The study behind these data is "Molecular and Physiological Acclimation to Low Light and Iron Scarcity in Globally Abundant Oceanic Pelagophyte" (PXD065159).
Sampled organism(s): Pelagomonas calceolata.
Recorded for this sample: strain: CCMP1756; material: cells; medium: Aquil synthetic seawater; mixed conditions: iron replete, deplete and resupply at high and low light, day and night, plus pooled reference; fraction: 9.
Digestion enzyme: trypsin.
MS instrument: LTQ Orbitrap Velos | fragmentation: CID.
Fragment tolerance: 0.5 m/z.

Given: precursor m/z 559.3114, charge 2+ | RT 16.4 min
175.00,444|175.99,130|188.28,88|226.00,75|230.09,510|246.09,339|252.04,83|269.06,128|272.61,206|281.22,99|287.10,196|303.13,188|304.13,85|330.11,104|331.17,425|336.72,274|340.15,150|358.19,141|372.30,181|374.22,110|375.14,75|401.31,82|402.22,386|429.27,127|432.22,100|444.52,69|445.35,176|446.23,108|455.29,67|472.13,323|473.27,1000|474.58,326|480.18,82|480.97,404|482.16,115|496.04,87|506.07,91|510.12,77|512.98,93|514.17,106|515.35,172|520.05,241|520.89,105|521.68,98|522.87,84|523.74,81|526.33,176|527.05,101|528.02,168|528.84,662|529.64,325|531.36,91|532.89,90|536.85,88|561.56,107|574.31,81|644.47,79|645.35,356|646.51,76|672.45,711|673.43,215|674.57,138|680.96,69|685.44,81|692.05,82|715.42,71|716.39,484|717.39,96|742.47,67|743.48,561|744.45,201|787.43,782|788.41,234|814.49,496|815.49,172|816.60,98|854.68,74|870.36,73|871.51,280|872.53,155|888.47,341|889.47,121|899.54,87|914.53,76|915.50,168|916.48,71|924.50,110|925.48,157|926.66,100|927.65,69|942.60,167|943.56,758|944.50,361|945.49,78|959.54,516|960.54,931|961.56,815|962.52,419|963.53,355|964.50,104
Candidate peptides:
1. (tmt)-TAAAQAAER: firm, 99%
Formula: C43[13C]4H81N14[15N]O16 | Precursor error: -0.7 ppm | Cleavages seen: 8 of 8 | Observed mass: 1116.608 Da
Fragment matches: 175.00 [y1]; 446.23 [y4]; 574.31 [y5]; 645.35 [y6]; 716.39 [y7]; 787.43 [y8]; 331.17 [b1]; 402.22 [b2]; 473.27 [b3]; 672.45 [b5]; 743.48 [b6]; 814.49 [b7]; 943.56 [b8]; 358.19 [y3-NH3]; 429.27 [y4-NH3]; 455.29 [b3-H2O]; 526.33 [b4-H2O]; 925.48 [b8-H2O]; 374.22 [a2]; 445.35 [a3]; 644.47 [a5]; 715.42 [a6]; 646.51 [y6 13C]; 673.43 [b5 13C]; 717.39 [y7 13C]; 744.45 [b6 13C]; 788.41 [y8 13C]; 815.49 [b7 13C]; 926.66 [b8-H2O 13C]; 944.50 [b8 13C]